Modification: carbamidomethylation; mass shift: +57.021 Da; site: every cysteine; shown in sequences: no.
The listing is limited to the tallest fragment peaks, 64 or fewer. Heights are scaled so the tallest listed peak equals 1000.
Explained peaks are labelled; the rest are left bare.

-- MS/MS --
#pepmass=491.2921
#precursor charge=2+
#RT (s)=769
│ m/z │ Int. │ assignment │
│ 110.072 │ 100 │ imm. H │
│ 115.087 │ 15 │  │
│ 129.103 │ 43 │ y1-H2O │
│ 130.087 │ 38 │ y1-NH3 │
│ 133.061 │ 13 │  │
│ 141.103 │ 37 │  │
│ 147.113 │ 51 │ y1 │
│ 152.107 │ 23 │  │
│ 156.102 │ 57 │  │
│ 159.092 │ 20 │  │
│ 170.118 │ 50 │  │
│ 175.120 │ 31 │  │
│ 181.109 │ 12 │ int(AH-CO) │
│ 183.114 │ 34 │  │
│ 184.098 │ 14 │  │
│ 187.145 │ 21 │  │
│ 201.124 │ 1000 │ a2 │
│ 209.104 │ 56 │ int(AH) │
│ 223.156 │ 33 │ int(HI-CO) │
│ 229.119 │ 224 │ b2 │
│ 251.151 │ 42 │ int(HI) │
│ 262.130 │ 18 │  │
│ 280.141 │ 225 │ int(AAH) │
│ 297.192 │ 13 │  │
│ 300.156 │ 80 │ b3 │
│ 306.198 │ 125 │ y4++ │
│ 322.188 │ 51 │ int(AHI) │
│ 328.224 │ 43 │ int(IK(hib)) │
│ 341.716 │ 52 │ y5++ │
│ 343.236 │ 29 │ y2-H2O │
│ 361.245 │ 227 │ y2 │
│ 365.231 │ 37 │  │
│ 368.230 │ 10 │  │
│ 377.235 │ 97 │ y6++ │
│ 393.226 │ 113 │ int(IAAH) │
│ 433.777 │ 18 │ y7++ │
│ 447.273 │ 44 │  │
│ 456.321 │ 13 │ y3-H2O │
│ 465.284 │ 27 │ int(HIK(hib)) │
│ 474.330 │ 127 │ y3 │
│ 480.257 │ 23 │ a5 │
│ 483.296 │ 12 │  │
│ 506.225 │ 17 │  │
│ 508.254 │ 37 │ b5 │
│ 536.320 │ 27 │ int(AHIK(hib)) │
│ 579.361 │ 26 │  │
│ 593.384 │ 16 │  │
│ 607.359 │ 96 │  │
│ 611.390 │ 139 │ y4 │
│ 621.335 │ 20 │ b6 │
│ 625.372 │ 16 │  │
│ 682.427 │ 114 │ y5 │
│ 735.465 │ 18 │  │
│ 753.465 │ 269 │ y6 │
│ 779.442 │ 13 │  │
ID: DIAAHIK(hib)K
Confidence in the match: 0.90
Chemical formula: C44H76N12O13 | Theoretical neutral mass: 980.5655 Da | Share of listed intensity explained: 84% | Backbone bonds with an ion: 7 of 7 | Neutral mass: 980.570 Da

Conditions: Sample source (organism): Mus musculus. The study examines how lactate accumulating during the ischemia stage of ischemic stroke affects brain injury through protein lysine lactylation. Label-free proteome and lactylproteome profiling compared mouse ischemic cortex from sham mice, mice after 6 h ischemia, and mice after 1.5 h ischemia plus 24 h reperfusion, with three replicates per group. The enzyme used for digestion was trypsin. The measurements used Q Exactive Plus as the mass spectrometer and HCD for fragmentation.